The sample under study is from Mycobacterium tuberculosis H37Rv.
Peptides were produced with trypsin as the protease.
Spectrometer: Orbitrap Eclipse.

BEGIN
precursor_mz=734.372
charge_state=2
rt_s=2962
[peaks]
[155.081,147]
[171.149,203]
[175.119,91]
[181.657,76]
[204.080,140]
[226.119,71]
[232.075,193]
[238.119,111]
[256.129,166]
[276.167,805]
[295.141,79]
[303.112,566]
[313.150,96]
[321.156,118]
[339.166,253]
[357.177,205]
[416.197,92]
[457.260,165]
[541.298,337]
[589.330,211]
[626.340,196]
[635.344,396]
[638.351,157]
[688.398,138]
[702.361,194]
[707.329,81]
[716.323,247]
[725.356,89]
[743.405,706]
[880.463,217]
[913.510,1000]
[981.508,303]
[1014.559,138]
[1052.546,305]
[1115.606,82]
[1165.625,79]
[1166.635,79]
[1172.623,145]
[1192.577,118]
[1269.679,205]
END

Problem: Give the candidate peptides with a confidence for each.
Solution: {"C(+57.02)AALATHPAALDTR": "99%"}

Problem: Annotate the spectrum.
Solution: 175.119 y(1)+; 204.080 a(2)+; 232.075 b(2)+; 276.167 y(2)+; 303.112 b(3)+; 416.197 b(4)+; 707.329 b(7)-H2O+; 743.405 y(7)+; 880.463 y(8)+; 981.508 y(9)+; 1052.546 y(10)+; 1165.625 y(11)+; 1166.635 y(11)+ M+1; 1192.577 b(12)+
Probable second peptide in the scan: VVPGTTPQVGQGTVK, charge 2, m/z 734.41; its peaks: 589.330 y(6)+; 688.398 y(7)+; 913.510 y(9)+; 1014.559 y(10)+; 1115.606 y(11)+; 1172.623 y(12)+; 1269.679 y(13)+